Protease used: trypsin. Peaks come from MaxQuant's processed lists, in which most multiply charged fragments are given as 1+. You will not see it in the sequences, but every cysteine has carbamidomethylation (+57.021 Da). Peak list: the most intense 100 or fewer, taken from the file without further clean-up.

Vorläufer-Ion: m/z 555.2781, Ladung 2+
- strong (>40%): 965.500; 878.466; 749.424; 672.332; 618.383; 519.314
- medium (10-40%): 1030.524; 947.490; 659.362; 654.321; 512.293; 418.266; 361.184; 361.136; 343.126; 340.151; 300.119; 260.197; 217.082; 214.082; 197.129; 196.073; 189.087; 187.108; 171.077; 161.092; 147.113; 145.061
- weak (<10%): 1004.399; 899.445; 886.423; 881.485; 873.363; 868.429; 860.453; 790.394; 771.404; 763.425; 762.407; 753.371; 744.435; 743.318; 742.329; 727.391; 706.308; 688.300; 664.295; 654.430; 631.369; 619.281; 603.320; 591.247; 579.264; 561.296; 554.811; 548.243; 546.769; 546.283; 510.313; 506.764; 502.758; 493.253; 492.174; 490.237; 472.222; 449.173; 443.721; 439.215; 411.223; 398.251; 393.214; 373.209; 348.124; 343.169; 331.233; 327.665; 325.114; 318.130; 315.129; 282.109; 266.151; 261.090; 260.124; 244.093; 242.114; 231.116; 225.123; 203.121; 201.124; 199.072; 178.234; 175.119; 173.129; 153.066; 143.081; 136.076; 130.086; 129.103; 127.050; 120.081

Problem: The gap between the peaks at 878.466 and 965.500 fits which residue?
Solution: The gap comes to 87.034. The residue that fits is serine (S), residue mass 87.032.

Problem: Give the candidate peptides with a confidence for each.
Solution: {"(carb)-TSEMVTSAIK": "85%"}

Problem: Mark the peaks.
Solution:
147.113 y1
260.197 y2
331.233 y3
418.266 y4
519.314 y5
618.383 y6
749.424 y7
878.466 y8
965.500 y9
145.061 b1
361.136 b3
492.174 b4
591.247 b5
129.103 y1-H2O
130.086 y1-NH3
860.453 y8-H2O
947.490 y9-H2O
214.082 b2-H2O
343.126 b3-H2O
546.769 precursor-NH3(2+)
161.092 TS-CO internal
171.077 TS-H2O internal
173.129 VT-CO internal
189.087 TS internal
199.072 SE-H2O internal
201.124 VT internal
203.121 MV-CO internal
217.082 SE internal
231.116 MV internal
242.114 TSA-H2O internal
260.124 TSA internal
261.090 EM internal
348.124 SEM internal
373.209 TSAI internal

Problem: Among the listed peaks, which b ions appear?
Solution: b1, b3, b4 and b5.

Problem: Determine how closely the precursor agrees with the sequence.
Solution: theoretical_mz=555.2790; error=-1.6 ppm.

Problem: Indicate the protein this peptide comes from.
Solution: Histone H1C-like (LOC113507344, A0A7E5X0Q8, Trichoplusia ni), residues 41 to 50.

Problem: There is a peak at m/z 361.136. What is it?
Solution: The ion observed at m/z 361.136 is b3. It represents the first 3 residues (TSE), charge 1+.